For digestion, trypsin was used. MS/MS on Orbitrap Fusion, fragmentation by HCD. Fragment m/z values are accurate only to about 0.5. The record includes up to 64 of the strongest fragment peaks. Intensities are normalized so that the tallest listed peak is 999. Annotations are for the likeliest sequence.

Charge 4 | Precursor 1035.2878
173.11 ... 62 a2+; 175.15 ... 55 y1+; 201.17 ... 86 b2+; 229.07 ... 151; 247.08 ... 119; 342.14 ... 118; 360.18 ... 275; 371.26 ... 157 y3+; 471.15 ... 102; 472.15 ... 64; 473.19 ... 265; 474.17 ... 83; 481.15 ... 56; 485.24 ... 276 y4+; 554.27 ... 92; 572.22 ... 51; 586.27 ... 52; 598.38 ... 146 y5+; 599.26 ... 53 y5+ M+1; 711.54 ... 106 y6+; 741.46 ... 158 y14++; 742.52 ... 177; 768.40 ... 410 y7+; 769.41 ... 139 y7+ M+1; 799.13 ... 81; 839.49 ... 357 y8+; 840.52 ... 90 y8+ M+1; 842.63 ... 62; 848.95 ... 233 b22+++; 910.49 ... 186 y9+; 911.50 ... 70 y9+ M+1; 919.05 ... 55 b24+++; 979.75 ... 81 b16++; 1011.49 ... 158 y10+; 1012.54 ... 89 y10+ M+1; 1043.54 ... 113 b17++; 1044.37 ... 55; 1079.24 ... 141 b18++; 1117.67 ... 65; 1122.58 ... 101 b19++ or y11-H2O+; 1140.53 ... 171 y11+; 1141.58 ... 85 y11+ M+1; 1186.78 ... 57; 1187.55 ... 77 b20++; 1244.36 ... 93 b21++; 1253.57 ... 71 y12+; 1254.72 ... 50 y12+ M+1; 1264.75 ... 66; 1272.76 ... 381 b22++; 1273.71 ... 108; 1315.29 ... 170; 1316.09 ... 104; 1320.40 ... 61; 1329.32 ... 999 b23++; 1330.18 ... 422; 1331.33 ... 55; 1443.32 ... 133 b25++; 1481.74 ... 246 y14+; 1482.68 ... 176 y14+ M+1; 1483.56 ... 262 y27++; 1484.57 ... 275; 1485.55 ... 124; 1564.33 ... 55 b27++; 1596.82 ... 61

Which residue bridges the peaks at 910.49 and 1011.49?
The interval measures 101.00 and matches threonine (T), residue mass 101.05.

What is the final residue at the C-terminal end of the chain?
R, that is, arginine.

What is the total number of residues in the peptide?
Residues: 37.

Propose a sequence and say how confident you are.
{"SLADIQQRYPHLPYQFQASENGLPMIETAAGLLNPVR": "confident"}

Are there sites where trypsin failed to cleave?
Cleavage was missed after R8, for a total of 1.

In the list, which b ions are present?
b2, b16, b17, b18, b20, b21, b22, b23, b24, b25 and b27.